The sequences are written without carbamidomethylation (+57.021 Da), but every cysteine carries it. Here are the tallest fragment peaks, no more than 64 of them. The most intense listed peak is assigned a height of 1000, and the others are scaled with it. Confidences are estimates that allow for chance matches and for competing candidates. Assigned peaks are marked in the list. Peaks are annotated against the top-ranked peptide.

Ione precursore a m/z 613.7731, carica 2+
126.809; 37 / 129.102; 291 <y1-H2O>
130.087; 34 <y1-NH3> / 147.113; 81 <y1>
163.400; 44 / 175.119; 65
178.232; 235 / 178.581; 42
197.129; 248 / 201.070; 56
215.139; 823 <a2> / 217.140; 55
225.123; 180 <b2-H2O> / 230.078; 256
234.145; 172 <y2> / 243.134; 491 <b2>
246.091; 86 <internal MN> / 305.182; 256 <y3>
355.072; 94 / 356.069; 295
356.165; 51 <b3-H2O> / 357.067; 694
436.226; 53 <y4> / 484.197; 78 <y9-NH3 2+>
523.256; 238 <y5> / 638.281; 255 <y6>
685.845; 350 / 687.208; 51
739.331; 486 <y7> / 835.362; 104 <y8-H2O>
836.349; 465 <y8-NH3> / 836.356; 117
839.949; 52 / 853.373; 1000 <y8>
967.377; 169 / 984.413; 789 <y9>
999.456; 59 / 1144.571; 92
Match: ELMNTDSMASK
Estimated confidence: 99%
Monoisotopic mass: 1225.5319 Da
Matched intensity: 66%
Cleavages seen: 9 of 10
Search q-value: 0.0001
Taxon: Trichoplusia ni
Observed mass: 1225.532 Da
Order taken from the database: E1-L2

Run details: The study covers Spodoptera frugiperda and Trichoplusia ni. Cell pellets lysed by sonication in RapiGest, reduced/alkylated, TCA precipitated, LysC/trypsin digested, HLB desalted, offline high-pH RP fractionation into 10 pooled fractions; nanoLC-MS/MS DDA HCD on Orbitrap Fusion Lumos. Experimental condition: strain: High Five; material: cells; extract: tryptic peptides, high pH reversed-phase prefractionated; method: MaxQuant Andromeda peak list, HCD FTMS. The proteins were cleaved with trypsin. Fragment m/z values are singly charged equivalents where a charge could be assigned, and as recorded otherwise.